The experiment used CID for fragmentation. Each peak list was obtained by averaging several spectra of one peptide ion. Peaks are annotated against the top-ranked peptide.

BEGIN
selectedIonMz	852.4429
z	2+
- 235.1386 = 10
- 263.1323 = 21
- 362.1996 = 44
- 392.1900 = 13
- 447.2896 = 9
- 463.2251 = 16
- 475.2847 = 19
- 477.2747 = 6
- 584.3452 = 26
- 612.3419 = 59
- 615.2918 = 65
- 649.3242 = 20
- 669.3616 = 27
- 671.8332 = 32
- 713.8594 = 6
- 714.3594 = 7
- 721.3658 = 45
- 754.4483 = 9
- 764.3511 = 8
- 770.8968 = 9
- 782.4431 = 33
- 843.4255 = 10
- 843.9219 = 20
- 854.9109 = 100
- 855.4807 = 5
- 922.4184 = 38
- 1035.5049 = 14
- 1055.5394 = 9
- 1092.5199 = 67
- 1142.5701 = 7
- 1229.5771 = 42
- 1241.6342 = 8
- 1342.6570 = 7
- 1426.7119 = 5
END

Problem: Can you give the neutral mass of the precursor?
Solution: The m/z less the proton mass (1.00728), all multiplied by 2, is 1702.871 Da.

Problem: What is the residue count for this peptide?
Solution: 16 amino acid residues.

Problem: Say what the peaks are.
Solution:
392.1900 → y3
463.2251 → y4
649.3242 → y6
764.3511 → y7
922.4184 → y9
1035.5049 → y10
1092.5199 → y11
1229.5771 → y12
615.2918 → y12(2+)
1342.6570 → y13
671.8332 → y13(2+)
721.3658 → y14(2+)
770.8968 → y15(2+)
263.1323 → b2
362.1996 → b3
475.2847 → b4
612.3419 → b5
669.3616 → b6
782.4431 → b7
1055.5394 → b10
1142.5701 → b11
1241.6342 → b12
1426.7119 → b14
713.8594 → b14(2+)
235.1386 → a2
447.2896 → a4
584.3452 → a5
754.4483 → a7
843.4255 → p-H2O(2+)
843.9219 → p-NH3(2+)
714.3594 → b14(2+) 13C

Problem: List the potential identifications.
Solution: YVVIHGIASDSVANMK
Probability: 0.99

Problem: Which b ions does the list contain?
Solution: b2, b3, b4, b5, b6, b7, b10, b11, b12 and b14.